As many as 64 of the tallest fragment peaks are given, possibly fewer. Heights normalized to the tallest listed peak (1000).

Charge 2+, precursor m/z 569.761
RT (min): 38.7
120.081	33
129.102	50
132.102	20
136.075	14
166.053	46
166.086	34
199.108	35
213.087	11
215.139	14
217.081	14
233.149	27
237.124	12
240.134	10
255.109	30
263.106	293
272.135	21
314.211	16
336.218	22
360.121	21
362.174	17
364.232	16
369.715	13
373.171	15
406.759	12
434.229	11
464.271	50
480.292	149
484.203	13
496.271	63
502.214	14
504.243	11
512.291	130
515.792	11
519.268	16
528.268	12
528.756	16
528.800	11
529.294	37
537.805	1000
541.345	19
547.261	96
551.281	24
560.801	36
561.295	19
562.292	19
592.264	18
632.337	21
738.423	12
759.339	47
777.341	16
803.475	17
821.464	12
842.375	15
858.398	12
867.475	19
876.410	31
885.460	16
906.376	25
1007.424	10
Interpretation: DEKEFQVPM(ox) (confidence 0.90)
Mods: oxidation on M9
Molecular formula: C49H75N11O18S
Calculated monoisotopic mass: 1137.5012 Da
Explained intensity: 19%
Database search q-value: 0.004
Protein: 3-hydroxy-3-methylglutaryl-coenzyme A reductase (HMGCR, P04035)
Position in protein: 547-555
Organism: Homo sapiens
Neutral mass: 1137.507 Da
Stretches of unproven order: D1-K3, F5-Q6
Ion assignments:
120.081  imm(F)
166.053  y1
199.108  y2-CH4SO
217.081  a2
263.106  y2
362.174  y3
373.171  b3
484.203  b4-H2O
502.214  b4
777.341  b6
858.398  b7-H2O
876.410  b7

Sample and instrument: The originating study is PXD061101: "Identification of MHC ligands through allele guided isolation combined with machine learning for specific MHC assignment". Sampled organism(s): Homo sapiens. W6/32 immunoprecipitation of MHC class I from CHAPS lysates, TFA elution, split onto C18 Sep-Pak with 5/20/35/50% ACN or sequential elution, C18 desalting; nanoLC (EASY-nLC 1200, C18-AQ, 44 min) on Orbitrap Exploris 480 / Q Exactive, DDA. Experimental condition: strain: LP-1; material: cell line MHC class I immunopeptides; extract: sequential acetonitrile elution (mix). Protease: none. MS/MS fragmentation: HCD.